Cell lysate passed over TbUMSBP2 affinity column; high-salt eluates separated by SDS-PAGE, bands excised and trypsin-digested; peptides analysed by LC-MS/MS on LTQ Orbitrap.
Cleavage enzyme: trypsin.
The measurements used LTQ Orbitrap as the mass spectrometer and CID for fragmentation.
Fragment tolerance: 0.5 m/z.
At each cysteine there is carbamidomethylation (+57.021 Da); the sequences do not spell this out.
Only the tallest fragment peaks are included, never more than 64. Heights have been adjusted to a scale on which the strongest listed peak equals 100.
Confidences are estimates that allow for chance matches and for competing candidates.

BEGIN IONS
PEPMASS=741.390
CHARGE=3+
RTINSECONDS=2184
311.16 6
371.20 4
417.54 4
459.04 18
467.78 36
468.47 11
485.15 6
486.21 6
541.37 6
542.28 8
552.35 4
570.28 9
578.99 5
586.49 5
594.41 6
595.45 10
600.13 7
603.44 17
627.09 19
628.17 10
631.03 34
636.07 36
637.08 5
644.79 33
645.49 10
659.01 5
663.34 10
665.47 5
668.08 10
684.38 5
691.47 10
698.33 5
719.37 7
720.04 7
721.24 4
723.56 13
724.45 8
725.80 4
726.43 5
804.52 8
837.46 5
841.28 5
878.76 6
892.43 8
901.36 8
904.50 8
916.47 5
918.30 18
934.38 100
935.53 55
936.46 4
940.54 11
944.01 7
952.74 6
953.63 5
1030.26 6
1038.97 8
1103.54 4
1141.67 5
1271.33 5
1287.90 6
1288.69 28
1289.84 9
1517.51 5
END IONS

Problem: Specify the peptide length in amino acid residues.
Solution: 22 amino acid residues.

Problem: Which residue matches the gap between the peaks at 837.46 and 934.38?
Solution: Gap of 96.92 observed, consistent with residue mass 97.05 for proline (P).

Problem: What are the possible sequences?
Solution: GKVEGVTGLVNSFPFSGEVGNK (0.99)

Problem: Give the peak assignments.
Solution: 603.44 [y6], 837.46 [y8], 934.38 [y9], 467.78 [y9 2+], 541.37 [y10 2+], 691.47 [y13 2+], 570.28 [b6], 940.54 [b10], 1141.67 [b12], 1288.69 [b13], 644.79 [b13 2+], 916.47 [y9-H2O], 552.35 [b6-H2O], 636.07 [b13-H2O 2+], 684.38 [b14-H2O 2+], 944.01 [b19-H2O 2+], 935.53 [y9 iso1], 1289.84 [b13 iso1]

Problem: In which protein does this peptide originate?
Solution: Uncharacterized protein (Tb11.01.5380, Q382F5), residues 309 to 330.

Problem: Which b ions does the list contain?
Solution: b6, b10, b12 and b13.

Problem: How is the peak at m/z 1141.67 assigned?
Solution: At m/z 1141.67 the ion is b12, which denotes the first 12 residues (GKVEGVTGLVNS), charge 1+.

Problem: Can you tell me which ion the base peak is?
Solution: Peak m/z 934.38 -> y9: the last 9 residues (PFSGEVGNK), charge 1+.